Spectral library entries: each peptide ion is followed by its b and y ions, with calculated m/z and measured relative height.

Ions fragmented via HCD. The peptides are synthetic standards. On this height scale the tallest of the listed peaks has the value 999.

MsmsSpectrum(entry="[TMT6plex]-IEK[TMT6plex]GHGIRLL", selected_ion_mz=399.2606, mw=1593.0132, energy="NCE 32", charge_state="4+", moz=[132.102,341.883,343.254,354.729,360.890,374.915,383.240,401.287,415.281,417.929,443.792,450.619,472.297,512.321,514.371,540.832,561.869,571.393,597.374,626.390,708.452,765.473], rel=[20,90,70,110,50,20,10,150,220,20,999,30,50,30,60,30,10,420,10,20,20,10], label=["y1","b5 3+","b1","y6 2+","b6 3+","y8 3+","y7 2+","y3","b3 2+","y9 3+","b4 2+","b8 3+","b2","b5 2+","y4","b6 2+","y8 2+","y5","b7 2+","y9 2+","y6","y7"])

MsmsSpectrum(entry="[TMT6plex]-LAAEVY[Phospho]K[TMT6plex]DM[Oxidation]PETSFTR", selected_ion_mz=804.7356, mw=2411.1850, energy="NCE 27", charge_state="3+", moz=[175.119,343.254,414.291,423.235,485.328,510.267,611.315,614.371,657.367,713.440,714.881,788.398,837.410,850.384,899.918,901.446,984.445,999.958,1035.476,1119.544], rel=[120,150,90,30,50,40,100,80,70,30,999,250,90,40,60,120,200,40,80,60], label=["y1","b1","b2","y3","b3","y4","y5","b4","b7 2+","b5","b8 2+","b9 2+","y7","y11 2+","y12 2+","b11 2+","y8","y14 2+","y15 2+","b15 2+"])

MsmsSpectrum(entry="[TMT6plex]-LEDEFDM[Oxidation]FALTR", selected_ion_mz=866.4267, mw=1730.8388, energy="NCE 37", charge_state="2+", moz=[175.119,276.167,343.254,389.251,460.288,472.297,587.324,607.356,716.366,754.392,863.435,869.419,978.462,1016.487,1125.497,1145.530,1260.557,1272.566,1343.603,1389.599,1557.734], rel=[500,87,413,76,98,304,760,152,423,109,185,11,999,22,109,43,11,33,33,22,11], label=["y1","y2","b1","y3","y4","b2","b3","y5","b4","y6","b5","y7","b6","y8","b7","y9","y10","b8","b9","y11","b11"])

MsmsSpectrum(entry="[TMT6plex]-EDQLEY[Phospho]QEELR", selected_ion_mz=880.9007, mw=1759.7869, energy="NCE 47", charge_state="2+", moz=[175.119,288.203,359.213,417.246,474.240,546.288,602.298,674.347,715.382,844.425,917.376,1087.455], rel=[869,559,340,170,999,60,679,50,310,370,30,50], label=["y1","y2","b1","y3","b2","y4","b3","y5","b4","b5","y6","b6"])